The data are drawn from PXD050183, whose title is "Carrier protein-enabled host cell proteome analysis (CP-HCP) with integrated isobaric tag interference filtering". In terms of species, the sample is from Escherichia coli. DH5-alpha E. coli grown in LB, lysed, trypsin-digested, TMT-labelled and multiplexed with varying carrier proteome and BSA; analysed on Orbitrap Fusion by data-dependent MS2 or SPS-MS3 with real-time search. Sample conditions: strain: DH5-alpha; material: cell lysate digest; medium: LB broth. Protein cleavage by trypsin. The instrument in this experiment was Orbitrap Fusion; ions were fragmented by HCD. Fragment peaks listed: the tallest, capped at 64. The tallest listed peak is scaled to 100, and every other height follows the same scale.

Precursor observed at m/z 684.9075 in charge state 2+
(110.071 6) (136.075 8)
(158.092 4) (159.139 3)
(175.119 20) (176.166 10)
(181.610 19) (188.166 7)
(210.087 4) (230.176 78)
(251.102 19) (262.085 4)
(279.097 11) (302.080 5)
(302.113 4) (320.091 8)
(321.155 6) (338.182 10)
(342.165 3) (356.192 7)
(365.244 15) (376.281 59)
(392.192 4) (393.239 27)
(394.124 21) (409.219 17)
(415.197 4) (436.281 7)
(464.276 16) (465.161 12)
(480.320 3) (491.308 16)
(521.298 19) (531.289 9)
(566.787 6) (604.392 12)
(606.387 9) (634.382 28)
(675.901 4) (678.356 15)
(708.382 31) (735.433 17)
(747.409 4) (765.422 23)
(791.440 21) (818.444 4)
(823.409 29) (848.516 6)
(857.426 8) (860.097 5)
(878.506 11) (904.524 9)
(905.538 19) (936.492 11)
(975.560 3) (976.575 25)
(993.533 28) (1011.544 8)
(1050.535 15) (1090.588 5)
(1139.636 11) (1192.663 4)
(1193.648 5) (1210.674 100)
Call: (tmt)-YAGLMIDK(tmt) (99%)
Modified residues: a TMT 6/10/11-plex tag on the N-terminus and a TMT 6/10/11-plex tag on K8
Elemental formula: C57[13C]8H107N11[15N]2O16S
Precursor mass error: +8.5 ppm
Share of listed intensity explained: 38%
Bond coverage: 7 of 7
Residues whose order the peaks leave open: none
Peak labels:
- 376.28: y1
- 993.53: b7
- 634.38: b4
- 393.24: b1
- 976.58: y7
- 765.42: b5
- 905.54: y6
- 521.30: b3
- 735.43: y4
- 464.28: b2
- 491.31: y2
- 365.24: a1
- 604.39: y3
- 878.51: b6
- 606.39: a4
- 136.08: immonium Y
- 436.28: a2
- 848.52: y5
- 747.41: b5-H2O
- 675.90: prec-H2O++